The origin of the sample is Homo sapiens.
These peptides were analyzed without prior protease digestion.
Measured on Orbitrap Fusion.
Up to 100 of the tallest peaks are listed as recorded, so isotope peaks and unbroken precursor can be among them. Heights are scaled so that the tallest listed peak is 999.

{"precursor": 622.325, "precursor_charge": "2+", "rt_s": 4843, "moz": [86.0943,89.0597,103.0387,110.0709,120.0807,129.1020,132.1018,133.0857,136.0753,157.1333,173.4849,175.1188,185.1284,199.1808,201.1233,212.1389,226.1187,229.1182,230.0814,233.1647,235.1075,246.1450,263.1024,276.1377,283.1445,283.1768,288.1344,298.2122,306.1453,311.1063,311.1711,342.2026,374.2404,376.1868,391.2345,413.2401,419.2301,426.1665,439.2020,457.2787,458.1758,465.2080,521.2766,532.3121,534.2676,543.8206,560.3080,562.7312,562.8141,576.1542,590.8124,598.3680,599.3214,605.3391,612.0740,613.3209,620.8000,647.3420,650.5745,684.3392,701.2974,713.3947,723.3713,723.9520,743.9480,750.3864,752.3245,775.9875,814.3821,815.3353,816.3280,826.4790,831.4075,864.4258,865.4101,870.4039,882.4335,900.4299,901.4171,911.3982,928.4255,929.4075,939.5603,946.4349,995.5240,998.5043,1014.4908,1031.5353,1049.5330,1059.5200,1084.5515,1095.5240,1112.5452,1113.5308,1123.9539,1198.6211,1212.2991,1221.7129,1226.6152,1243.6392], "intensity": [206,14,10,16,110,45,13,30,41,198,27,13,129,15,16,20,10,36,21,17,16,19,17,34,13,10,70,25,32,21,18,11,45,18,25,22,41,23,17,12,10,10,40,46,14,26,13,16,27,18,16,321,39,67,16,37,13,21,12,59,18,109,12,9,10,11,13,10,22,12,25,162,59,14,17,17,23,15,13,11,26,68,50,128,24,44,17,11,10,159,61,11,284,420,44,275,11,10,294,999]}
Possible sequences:
1. ALLDFYM[+15.9949]KNI (prob. 99%)
PTMs: oxidation on M7
Formula: C58H90N12O16S
Calculated monoisotopic mass: 1242.6318 Da
Explained intensity: 53%
Bonds covered: 8 of 9
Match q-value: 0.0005
Protein match: Stalled ribosome sensor GCN1 (GCN1, Q92616)
Precursor neutral mass: 1242.635 Da
Stretches of unproven order: A1-L2
Assignments: 1243.6392 (parent), 1112.5452 (b9), 86.0943 (immonium L/I), 157.1333 (a2), 1059.5200 (y8), 185.1284 (b2), 946.4349 (y7), 120.0807 (immonium F), 929.4075 (y7-NH3), 1084.5515 (a9), 831.4075 (y6), 684.3392 (y5), 532.3121 (a5), 374.2404 (y3), 998.5043 (b8), 136.0753 (immonium Y), 521.2766 (y4), 613.3209 (parent-H2O++), 229.1182 (y2-NH3), 928.4255 (y7-H2O), 298.2122 (b3), 995.5240 (y8-CH4SO), 882.4335 (y7-CH4SO), 426.1665 (internal DFY), 413.2401 (b4), 814.3821 (y6-NH3), 246.1450 (y2), 376.1868 (internal LDF), 870.4039 (b7), 439.2020 (internal YM[+15.9949]K), 560.3080 (b5), 132.1018 (y1), 723.3713 (b6), 457.2787 (y4-CH4SO), 1095.5240 (b9-NH3), 342.2026 (internal LLD), 458.1758 (internal FYM[+15.9949]), 465.2080 (y7-NH3++)